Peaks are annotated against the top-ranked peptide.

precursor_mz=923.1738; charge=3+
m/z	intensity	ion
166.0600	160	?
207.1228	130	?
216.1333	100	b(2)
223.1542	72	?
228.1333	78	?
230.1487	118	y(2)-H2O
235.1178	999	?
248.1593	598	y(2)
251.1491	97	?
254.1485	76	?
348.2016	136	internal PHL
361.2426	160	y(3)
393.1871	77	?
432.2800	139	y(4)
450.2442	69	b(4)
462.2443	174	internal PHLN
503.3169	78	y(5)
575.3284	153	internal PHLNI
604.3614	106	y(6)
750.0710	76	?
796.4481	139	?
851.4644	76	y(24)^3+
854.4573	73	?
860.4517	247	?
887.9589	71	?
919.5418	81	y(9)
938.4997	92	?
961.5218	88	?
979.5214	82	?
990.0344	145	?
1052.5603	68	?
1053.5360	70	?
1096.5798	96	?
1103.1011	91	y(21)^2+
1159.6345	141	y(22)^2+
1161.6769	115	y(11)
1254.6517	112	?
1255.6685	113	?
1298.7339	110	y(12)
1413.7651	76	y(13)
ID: SKPHLNIGTIGHVDHGK[Carbamidomethyl]TTLTAAITK
Estimated confidence: favoured, 70%
Alternatives: -
Measured neutral mass: 2766.500 Da

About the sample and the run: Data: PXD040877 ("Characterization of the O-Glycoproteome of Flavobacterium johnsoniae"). Sample organism: Flavobacterium johnsoniae UW101. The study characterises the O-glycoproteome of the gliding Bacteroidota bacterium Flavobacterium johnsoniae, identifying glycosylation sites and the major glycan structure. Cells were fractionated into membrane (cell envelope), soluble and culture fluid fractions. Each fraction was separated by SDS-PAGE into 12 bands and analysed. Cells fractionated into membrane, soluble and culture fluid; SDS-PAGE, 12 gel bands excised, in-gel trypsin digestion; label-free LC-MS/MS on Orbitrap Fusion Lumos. Sample conditions: strain: UW101; material: soluble fraction; extract: SDS-PAGE gel bands, trypsin digest. The sample was digested using trypsin. Source instrument: Orbitrap Fusion Lumos.